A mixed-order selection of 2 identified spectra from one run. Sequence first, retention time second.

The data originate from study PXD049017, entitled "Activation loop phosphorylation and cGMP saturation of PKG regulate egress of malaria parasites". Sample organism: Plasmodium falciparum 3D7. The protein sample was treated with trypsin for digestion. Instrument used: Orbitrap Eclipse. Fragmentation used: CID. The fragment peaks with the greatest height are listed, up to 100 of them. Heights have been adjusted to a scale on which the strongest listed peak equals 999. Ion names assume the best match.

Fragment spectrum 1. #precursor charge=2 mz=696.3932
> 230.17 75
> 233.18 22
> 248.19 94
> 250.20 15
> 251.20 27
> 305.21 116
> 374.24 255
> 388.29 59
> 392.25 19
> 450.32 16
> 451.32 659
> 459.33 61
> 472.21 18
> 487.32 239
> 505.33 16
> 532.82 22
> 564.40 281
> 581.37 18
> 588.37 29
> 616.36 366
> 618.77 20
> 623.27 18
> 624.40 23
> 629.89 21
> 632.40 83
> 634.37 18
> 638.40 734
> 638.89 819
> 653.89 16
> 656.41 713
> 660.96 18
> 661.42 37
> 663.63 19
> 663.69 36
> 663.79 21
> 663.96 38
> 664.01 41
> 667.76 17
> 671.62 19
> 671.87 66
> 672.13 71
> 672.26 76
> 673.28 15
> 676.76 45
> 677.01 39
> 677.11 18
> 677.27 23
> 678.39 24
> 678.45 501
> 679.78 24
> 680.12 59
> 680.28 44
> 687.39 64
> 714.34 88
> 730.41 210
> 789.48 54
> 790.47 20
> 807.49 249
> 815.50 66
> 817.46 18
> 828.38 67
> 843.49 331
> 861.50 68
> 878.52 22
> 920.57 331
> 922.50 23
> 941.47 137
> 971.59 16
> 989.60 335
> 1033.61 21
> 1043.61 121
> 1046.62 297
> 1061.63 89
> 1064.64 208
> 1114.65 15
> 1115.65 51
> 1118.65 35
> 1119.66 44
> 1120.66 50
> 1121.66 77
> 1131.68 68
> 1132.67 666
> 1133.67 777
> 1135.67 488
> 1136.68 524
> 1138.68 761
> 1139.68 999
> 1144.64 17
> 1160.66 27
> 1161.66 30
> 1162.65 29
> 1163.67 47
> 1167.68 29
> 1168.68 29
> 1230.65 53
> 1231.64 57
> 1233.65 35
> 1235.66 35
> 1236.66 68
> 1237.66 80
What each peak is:
y1: 451.32
y4: 678.45
y5: 807.49
y6: 920.57
b1: 472.21
b3: 714.34
b6: 941.47
y4-NH3: 661.42
y5-H2O: 789.48
y5-NH3: 790.47
b2-H3PO4: 487.32
b3-H3PO4: 616.36
b6-H3PO4: 843.49
prec-H2O^2: 687.39
whole tag: 305.21
Candidates:
  (tmtpro)-S(ph)IEAGVK(tmtpro), probability 90%
Eluted at 74.9 min

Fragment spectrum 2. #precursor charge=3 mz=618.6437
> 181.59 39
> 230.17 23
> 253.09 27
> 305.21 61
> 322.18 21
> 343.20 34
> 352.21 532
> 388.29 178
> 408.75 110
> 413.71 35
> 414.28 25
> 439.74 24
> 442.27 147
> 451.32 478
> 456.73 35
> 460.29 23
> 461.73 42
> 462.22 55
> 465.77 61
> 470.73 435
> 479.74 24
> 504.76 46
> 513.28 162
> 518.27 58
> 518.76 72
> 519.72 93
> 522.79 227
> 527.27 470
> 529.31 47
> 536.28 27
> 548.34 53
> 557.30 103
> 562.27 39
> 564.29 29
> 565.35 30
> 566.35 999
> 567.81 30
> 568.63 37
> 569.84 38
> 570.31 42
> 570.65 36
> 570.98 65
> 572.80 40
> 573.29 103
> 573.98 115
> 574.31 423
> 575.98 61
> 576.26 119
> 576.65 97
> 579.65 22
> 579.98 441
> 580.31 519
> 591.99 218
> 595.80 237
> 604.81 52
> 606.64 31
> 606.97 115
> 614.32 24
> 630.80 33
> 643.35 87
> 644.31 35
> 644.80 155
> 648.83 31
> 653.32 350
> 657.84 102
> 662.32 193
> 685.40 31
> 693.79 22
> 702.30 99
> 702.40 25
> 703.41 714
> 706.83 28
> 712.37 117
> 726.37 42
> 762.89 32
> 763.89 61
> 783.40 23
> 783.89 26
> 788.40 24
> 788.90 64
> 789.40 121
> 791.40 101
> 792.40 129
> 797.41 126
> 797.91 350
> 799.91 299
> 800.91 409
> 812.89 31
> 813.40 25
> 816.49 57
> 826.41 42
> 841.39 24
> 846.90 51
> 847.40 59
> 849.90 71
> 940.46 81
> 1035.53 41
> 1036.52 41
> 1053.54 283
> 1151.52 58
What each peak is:
y1: 451.32
y2: 566.35
y3: 703.41
y3^2: 352.21
y4: 816.49
y4^2: 408.75
y5^2: 465.77
y6^2: 522.79
y9^2: 706.83
b1: 442.27
b2: 529.31
b3: 643.35
b3^2: 322.18
b6^2: 519.72
b7: 1151.52
b7^2: 576.26
b8^2: 644.80
b9^2: 702.30
y2-H2O: 548.34
y3-H2O: 685.40
y3-H2O^2: 343.20
y7-H3PO4^2: 557.30
y8-H3PO4^2: 614.32
y9-H3PO4^2: 657.84
b4-H3PO4: 712.37
b5-H3PO4: 826.41
b5-H3PO4^2: 413.71
b6-H3PO4: 940.46
b6-H3PO4^2: 470.73
b7-H3PO4: 1053.54
b7-H3PO4^2: 527.27
b8-H3PO4^2: 595.80
b9-H3PO4^2: 653.32
b9-NH3^2: 693.79
a1: 414.28
int. HD: 253.09
whole tag: 305.21
Candidates:
  (tmtpro)-HSNS(ph)NNLHDK(tmtpro), probability 99%
Eluted at 27.5 min